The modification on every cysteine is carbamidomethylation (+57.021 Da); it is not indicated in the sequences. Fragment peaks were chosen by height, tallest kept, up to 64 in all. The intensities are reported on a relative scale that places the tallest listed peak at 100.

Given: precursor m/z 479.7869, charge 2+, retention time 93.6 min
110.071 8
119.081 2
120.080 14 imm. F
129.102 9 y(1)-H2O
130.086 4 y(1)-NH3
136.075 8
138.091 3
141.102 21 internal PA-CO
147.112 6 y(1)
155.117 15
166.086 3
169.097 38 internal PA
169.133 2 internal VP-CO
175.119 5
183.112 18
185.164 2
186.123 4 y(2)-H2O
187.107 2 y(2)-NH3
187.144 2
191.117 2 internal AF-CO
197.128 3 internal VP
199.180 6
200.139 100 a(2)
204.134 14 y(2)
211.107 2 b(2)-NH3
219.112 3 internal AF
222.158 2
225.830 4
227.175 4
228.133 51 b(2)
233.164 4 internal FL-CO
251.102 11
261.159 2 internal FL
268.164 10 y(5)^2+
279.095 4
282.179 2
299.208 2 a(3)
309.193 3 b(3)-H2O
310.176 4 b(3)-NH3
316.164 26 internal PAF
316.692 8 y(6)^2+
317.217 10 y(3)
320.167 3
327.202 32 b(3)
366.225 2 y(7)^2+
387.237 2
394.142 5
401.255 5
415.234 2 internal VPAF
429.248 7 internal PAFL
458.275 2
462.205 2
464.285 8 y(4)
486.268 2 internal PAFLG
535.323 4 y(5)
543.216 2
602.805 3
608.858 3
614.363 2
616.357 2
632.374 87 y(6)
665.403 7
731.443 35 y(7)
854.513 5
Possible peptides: {"NLVPAFLGK": "99%"}
PTMs: none | Formula: C46H75N11O11 | Mass error: -5.7 ppm | Explained intensity: 79% | Cleavages seen: 7 of 8 | Source protein: Transcriptional adapter 2-beta (TADA2B, Q86TJ2) | Location: 227-235 | Protein's organism: Homo sapiens | Neutral mass: 957.559 Da

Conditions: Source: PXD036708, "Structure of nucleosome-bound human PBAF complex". Sampled organism(s): Homo sapiens. The enzyme used for digestion was trypsin. Tandem mass spectra were obtained on Q Exactive by means of HCD fragmentation.